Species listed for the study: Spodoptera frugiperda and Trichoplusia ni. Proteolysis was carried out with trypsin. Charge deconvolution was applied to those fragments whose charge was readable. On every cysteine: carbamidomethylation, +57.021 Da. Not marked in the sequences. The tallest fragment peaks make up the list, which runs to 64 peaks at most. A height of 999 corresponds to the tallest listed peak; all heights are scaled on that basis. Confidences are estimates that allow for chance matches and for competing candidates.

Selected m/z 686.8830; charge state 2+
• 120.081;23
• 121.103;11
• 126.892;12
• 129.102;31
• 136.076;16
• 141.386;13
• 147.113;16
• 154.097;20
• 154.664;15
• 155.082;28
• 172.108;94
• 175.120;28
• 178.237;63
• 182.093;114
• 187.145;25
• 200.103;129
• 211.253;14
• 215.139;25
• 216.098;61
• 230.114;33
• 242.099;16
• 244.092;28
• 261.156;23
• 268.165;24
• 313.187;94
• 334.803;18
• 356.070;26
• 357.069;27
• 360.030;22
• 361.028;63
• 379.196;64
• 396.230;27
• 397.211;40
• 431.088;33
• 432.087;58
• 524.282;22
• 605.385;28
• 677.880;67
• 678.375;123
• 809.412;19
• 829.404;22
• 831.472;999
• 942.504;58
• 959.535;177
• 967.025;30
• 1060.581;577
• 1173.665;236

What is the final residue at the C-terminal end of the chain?
R = arginine.

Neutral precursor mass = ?
1371.751 Da. Working: subtract the proton mass 1.00728 from the m/z, then multiply by 2.

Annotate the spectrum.
y1 +R (175.120), y5 (605.385), y7 +PE (831.472), y8 +Q (959.535), y9 +T (1060.581), y10 +I (1173.665), b2 +QA (200.103), b3 +I (313.187), y8-NH3 (942.504), b2-H2O (182.093), b4-NH3 (397.211), b5-H2O (524.282), a2 (172.108), precursor-H2O++ (677.880), precursor-NH3++ (678.375), IT-CO internal (187.145), IT internal (215.139), TQ internal (230.114), Imm-F (120.081)

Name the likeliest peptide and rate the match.
QAITQPELFGLR (very high)

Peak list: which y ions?
y1, y5, y7, y8, y9 and y10.